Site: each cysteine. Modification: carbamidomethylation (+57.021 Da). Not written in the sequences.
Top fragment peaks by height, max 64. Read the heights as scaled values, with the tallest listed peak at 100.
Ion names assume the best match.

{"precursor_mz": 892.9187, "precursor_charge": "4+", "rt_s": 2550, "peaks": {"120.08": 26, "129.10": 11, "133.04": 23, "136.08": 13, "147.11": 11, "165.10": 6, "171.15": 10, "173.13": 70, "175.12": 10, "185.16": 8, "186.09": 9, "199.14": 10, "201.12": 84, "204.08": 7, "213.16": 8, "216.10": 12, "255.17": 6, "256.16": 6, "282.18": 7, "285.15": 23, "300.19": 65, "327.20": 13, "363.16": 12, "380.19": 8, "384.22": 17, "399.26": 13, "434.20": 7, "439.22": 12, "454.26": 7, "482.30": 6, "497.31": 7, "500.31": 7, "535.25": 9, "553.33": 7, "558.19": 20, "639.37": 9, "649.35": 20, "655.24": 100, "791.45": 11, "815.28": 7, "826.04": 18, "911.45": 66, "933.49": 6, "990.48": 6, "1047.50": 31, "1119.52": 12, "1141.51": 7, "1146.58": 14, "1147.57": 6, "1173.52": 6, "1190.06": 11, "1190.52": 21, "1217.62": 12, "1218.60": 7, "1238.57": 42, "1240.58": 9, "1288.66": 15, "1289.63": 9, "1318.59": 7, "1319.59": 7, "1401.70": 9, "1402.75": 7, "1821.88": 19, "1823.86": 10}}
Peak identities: y1 = 147.11, y3 = 439.22, y5 = 649.35, y15 = 1821.88, y15²⁺ = 911.45, y20²⁺ = 1141.51, y21²⁺ = 1190.06, y22²⁺ = 1238.57, y22³⁺ = 826.04, y23²⁺ = 1318.59, b2 = 201.12, b3 = 300.19, b4 = 399.26, b5 = 500.31, b9 = 933.49, b14 = 1401.70, y1-H2O = 129.10, b3-H2O = 282.18, b5-H2O = 482.30, b6-H2O = 553.33, a2 = 173.13, VV-CO internal = 171.15, IV-CO internal = 185.16, GGA internal = 186.09, VV internal = 199.14, IV internal = 213.16, TN internal = 216.10, TNF internal = 363.16, PPGGA internal = 380.19, F immonium = 120.08, C(cam) immonium = 133.04, Y immonium = 136.08
Leading candidate: SIVVTATNFCPPGGACDPPNHHFDLSQPIYEK
Reliability: highly likely
Formula: C158H234N42O49S2 | Calculated monoisotopic mass: 3567.6551 Da | Backbone bonds with an ion: 13 of 31

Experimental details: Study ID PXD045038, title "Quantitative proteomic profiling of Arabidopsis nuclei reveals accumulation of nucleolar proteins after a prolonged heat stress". Organism: Arabidopsis thaliana. Experimental condition: strain: Col-0; material: seedling nuclei; time: 15-day-old seedlings; medium: MS medium with 1% sucrose; extract: nuclear protein extract. The protein sample was treated with trypsin for digestion. The mass spectrometer used for acquisition was Q Exactive Plus.